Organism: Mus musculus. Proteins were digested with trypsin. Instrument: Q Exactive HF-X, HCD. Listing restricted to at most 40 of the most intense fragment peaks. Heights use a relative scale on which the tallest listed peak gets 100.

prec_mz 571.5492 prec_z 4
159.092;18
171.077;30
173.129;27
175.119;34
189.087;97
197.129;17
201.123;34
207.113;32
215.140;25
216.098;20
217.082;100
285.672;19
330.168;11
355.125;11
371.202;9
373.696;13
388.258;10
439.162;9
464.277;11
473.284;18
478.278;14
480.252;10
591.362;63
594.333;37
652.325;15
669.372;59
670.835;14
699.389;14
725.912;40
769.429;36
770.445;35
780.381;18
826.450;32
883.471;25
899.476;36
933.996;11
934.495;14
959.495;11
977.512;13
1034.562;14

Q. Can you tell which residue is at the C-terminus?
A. The residue is lysine (K).

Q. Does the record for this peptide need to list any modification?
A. No modifications to list.

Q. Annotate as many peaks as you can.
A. 388.258 = y3, 371.202 = y6²⁺, 1034.562 = y9, 669.372 = y11²⁺, 725.912 = y12²⁺, 769.429 = y13²⁺, 826.450 = y14²⁺, 883.471 = y15²⁺, 933.996 = y16²⁺, 977.512 = y17²⁺, 217.082 = b2, 330.168 = b3, 594.333 = y5-H2O, 189.087 = a2, 173.129 = int(LS-CO), 197.129 = int(PV), 201.123 = int(LS), 216.098 = int(TN), 934.495 = y16²⁺+i

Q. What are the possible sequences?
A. SELSTNNSLFRPPVESHIQK 99%